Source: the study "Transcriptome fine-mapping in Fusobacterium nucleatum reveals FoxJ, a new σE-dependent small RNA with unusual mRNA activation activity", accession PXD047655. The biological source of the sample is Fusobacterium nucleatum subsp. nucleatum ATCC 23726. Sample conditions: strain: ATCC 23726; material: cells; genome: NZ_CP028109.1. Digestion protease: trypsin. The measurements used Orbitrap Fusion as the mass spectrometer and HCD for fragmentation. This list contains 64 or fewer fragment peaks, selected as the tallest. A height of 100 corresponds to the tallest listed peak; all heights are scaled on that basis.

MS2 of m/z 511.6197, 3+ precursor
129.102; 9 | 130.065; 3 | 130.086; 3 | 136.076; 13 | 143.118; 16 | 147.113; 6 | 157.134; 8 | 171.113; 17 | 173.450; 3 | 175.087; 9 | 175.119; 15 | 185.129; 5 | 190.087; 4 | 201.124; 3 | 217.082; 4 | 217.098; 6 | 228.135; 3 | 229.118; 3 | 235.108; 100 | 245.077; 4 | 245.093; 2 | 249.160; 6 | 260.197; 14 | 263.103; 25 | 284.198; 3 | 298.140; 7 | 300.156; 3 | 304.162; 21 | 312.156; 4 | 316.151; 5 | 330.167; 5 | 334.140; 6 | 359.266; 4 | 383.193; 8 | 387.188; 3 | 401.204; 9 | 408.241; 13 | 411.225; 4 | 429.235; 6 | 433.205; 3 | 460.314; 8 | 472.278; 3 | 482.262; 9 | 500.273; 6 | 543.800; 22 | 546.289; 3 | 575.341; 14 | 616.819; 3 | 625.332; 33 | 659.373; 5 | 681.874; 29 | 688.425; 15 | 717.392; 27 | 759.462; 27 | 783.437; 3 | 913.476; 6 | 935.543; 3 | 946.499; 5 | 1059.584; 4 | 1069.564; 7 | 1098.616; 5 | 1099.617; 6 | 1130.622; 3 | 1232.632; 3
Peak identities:
136.08 immonium Y
143.12 a2
171.11 b2
175.12 y1
284.20 b3
304.16 y2
408.24 y6 2+
433.21 y3
543.80 y9 2+
546.29 y4
616.82 y10-NH3 2+
625.33 y10 2+
659.37 y5
681.87 y11 2+
717.39 y12 2+
913.48 y7-NH3
1069.56 y9-NH3
1232.63 y10-NH3
Sequences that fit:
1. VALYGVDRLIEER (confident, 99%)
Modified residues: none; Elemental formula: C68H113N19O21; Calculated monoisotopic mass: 1531.8358 Da; Matched intensity: 37%; Bond coverage: 10 of 12; Source protein: Formate acetyltransferase (pflB, D5RDZ7); Position in protein: 176-188; Neutral mass: 1531.837 Da
Looks chimeric with: DFAIDTVIK, 2+, precursor 511.28. Ions: y1 147.11, y2 260.20, b2 263.10, b3 334.14, y3 359.27, y4 460.31, y5 575.34, y6 688.43, y7 759.46